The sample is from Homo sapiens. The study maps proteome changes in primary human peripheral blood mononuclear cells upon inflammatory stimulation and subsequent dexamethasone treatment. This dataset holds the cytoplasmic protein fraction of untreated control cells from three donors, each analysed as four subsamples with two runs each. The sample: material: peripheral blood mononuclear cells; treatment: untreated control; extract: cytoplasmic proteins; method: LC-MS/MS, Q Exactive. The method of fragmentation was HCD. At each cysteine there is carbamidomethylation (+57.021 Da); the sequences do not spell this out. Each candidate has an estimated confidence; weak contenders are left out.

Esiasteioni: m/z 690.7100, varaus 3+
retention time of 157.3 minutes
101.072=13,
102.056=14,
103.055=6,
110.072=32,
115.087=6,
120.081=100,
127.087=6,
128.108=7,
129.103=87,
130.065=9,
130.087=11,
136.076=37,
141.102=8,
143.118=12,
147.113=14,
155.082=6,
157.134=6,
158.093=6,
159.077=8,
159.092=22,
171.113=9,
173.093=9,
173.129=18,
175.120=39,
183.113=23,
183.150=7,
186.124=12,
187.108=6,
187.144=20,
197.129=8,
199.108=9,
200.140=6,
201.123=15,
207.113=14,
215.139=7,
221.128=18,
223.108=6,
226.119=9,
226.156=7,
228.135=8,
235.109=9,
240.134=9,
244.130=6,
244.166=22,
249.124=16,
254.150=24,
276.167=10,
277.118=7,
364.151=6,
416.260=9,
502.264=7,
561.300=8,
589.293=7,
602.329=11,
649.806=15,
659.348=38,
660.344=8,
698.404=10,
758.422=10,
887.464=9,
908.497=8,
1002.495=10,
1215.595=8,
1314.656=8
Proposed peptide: VTALWGKVNVDEVGGEALGR, 90%
Modifications: none; Formula: C91H148N26O29; Theoretical neutral mass: 2069.0906 Da; Precursor mass error: +8.5 ppm; Explained intensity: 31%; Residues the ladder does not order: V1-T2, A3-K7, N9-V10, G15-E16, A17-G19
What each peak is: 102.056 is imm(E), 158.093 is y(1)-NH3, 159.092 is imm(W), 173.129 is a(2), 175.120 is y(1), 183.113 is b(2)-H2O, 201.123 is b(2), 244.166 is a(3), 254.150 is b(3)-H2O, 416.260 is y(4), 602.329 is y(6), 659.348 is y(7), 758.422 is y(8), 887.464 is y(9), 1002.495 is y(10), 1215.595 is y(12), 1314.656 is y(13)